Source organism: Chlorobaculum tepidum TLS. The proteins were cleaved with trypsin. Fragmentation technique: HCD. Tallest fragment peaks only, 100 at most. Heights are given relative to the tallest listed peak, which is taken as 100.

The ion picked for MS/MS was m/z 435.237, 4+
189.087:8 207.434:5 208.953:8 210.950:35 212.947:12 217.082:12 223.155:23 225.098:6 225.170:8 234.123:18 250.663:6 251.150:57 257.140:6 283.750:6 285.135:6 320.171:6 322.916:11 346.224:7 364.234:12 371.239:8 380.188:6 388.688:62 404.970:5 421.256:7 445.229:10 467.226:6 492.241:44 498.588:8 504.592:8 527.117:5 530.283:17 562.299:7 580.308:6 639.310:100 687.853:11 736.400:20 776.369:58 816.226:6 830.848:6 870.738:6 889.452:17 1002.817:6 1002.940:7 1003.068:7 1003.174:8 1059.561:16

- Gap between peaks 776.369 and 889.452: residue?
  The peaks are 113.083 apart, matching leucine or isoleucine (L/I) with residue mass 113.084.

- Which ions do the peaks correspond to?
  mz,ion
189.087,ST internal
217.082,SE internal
223.155,LH-CO internal
225.098,HS internal
251.150,LH internal
257.140,HF-CO internal
285.135,HF internal
346.224,b_3-H2O
364.234,b_3
388.688,y_6(2+)
421.256,GLLH internal
445.229,y_7(2+)
467.226,LHSE internal
492.241,y_4
504.592,y_13(3+)
530.283,y_9(2+)
562.299,b_5-H2O
580.308,b_5
639.310,y_5
687.853,y_12(2+)
736.400,b_7
776.369,y_6
889.452,y_7
1059.561,y_9

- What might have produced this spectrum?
  ILHSEVGLLHFSTER
Conf.: very high